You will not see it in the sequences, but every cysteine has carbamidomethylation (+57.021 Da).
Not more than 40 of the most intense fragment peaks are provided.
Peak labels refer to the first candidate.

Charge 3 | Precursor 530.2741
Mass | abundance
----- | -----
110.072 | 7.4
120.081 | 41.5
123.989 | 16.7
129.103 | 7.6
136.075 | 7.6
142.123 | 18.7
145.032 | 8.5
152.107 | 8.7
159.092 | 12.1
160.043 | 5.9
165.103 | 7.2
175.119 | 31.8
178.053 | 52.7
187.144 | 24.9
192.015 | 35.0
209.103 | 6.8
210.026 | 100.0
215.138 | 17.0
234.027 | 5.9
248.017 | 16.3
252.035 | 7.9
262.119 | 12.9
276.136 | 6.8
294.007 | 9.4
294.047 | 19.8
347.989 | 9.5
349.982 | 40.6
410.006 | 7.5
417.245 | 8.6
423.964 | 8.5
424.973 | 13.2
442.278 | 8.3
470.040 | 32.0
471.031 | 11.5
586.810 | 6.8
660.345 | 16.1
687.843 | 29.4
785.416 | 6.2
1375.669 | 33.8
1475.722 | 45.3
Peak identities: 159.09 [imm. W], 175.12 [y1], 187.14 [a2], 215.14 [b2], 417.25 [y3], 586.81 [y9^2], 660.35 [y5], 687.84 [y11^2], 1475.72 [y12]
Possible identities:
  LTSDREVQGWLER (99%)
PTMs: none
Molecular formula: C68H109N21O23
Calculated mass: 1587.8005 Da
Mass error: -0.0 ppm
Explained intensity: 25%
Measured neutral mass: 1587.800 Da

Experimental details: The enzyme used for digestion was trypsin. Run on Orbitrap Fusion. Fragment m/z values are singly charged equivalents where a charge could be assigned, and as recorded otherwise.